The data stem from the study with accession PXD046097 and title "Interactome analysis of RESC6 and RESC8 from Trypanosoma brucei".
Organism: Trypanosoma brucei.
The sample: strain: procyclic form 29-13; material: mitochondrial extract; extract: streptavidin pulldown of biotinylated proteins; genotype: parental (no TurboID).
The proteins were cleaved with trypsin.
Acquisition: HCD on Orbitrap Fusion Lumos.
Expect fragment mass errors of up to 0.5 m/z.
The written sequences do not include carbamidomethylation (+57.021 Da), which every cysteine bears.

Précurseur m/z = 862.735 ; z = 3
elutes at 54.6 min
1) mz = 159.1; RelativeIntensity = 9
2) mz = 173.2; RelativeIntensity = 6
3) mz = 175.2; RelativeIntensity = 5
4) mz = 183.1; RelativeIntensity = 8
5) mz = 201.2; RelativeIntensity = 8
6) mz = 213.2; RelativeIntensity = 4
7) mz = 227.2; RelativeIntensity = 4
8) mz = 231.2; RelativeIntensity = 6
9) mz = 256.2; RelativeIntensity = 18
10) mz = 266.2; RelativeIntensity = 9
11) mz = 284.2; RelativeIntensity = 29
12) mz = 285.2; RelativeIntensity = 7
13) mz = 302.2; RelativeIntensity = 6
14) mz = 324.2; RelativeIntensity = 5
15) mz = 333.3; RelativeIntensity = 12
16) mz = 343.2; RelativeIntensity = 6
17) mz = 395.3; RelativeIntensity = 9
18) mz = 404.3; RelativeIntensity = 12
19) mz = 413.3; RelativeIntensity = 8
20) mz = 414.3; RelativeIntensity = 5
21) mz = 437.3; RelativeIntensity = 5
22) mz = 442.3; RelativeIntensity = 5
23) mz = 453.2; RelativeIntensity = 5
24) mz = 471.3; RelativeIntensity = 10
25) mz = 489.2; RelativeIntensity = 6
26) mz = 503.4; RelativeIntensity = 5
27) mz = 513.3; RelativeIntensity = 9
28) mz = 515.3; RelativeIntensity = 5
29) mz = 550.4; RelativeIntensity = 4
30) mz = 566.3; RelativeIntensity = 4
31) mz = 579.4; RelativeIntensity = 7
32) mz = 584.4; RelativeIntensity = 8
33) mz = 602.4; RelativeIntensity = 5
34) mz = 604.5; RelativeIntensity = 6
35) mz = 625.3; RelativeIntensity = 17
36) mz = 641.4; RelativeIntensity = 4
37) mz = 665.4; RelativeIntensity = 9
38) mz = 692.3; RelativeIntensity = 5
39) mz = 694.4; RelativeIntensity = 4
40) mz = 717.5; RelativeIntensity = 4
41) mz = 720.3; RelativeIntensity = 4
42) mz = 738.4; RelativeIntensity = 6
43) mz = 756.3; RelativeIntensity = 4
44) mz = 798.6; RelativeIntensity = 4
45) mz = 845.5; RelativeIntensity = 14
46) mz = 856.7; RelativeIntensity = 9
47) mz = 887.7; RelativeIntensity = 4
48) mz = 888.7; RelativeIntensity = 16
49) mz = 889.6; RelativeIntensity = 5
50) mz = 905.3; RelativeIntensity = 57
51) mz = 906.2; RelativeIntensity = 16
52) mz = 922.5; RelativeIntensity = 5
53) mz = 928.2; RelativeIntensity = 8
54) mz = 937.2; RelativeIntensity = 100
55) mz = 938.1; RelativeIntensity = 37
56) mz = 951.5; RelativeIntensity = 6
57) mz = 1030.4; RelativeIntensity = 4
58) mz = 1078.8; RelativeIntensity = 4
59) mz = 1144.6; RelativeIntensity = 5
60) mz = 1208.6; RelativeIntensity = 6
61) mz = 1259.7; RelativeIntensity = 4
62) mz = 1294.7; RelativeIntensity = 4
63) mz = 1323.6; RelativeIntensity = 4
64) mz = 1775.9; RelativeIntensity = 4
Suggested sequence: EATEPWPPELLDAADKEDQM[+15.9949]ER, 99%
PTMs: oxidation on M20
Cleavages seen: 11 of 21
Source protein: Acetyl-CoA carboxylase, putative (Tb08.10K10.720, Q57YR7)
Taxon: Trypanosoma brucei
Precursor neutral mass: 2585.183 Da
Residues the ladder does not order: E1-A2, P5-W6, P8-L11, A13-D15, K16-E17, Q19-E21
Peak annotations: 159.1 is W immonium, 173.2 is a2, 175.2 is y1, 183.1 is b2-H2O, 201.2 is b2, 284.2 is b3-H2O, 302.2 is b3, 413.3 is b4-H2O, 579.4 is y4, 625.3 is y16+++, 694.4 is y5, 856.7 is precursor-H2O+++, 888.7 is y15++, 937.2 is y16++, 951.5 is y7, 1078.8 is y18++, 1208.6 is y10, 1323.6 is y11, 1775.9 is y15